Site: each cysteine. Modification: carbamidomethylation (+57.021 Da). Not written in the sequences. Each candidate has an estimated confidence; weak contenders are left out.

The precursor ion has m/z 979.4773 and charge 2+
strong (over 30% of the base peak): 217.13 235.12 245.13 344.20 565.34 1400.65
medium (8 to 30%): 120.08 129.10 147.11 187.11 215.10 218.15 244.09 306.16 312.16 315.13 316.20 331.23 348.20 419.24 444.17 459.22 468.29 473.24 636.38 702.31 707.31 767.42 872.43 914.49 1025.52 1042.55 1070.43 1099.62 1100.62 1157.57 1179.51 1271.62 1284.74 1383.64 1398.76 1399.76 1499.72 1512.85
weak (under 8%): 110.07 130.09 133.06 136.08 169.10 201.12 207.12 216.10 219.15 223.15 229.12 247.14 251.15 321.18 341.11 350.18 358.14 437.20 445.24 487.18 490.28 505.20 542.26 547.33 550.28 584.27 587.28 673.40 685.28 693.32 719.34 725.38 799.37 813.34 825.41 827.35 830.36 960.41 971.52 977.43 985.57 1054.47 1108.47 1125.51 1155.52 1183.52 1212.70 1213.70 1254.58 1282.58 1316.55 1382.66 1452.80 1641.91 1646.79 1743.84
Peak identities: y1 +K (147.11), y2 +A (218.15), y3 +I (331.23), y4 +H (468.29), y5 +P (565.34), y6 +A (636.38), y7 +M (767.42), y8 +F (914.49), y9 +Q (1042.55), y10 +D (1157.57), y11 +N (1271.62), y12 +E (1400.65), y13 +V (1499.72), y14 +F (1646.79), y15 +P (1743.84), y15^2 (872.43), b2 +DV (215.10), b3 +P (312.16), b4 +F (459.22), y1-H2O (129.10), y1-NH3 (130.09), y2-NH3 (201.12), y9-NH3 (1025.52), y12-H2O (1382.66), y12-NH3 (1383.64), a2 (187.11), int AP (169.10), int PH-CO (207.12), int EN-CO (216.10), int PF-CO (217.13), int FV-CO (219.15), int HI-CO (223.15), int VE (229.12), int PH (235.12), int EN (244.09), int PF (245.13), int FV (247.14), int HI (251.15), int APH (306.16), int VPF (344.20), int PHI (348.20), int NDQ (358.14), int APHI (419.24), int MAPH (437.20), int PFVE (473.24), int ENDQ (487.18), int NDQF (505.20), int PFVEN (587.28), int PFVEND (702.31), imm H (110.07), imm F (120.08)
Interpretation: DVPFVENDQFMAPHIAK, almost certain
Mods: none; Molecular formula: C89H132N22O26S; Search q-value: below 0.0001; Protein match: Histidine ammonia-lyase (hutH, A0A3R7XML0); Protein positions: 468-484; Protein's organism: Prevotella intermedia; Observed mass: 1956.940 Da; Stretches of unproven order: D1-V2

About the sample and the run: organism=Prevotella intermedia ATCC 25611 = DSM 20706. The sample: strain: ATCC 25611; medium: brain-heart infusion and tryptic soy broth with hemin, vitamin K and cysteine; time: 24 h growth. The protease used was trypsin. The measurements were made on Orbitrap Fusion Lumos.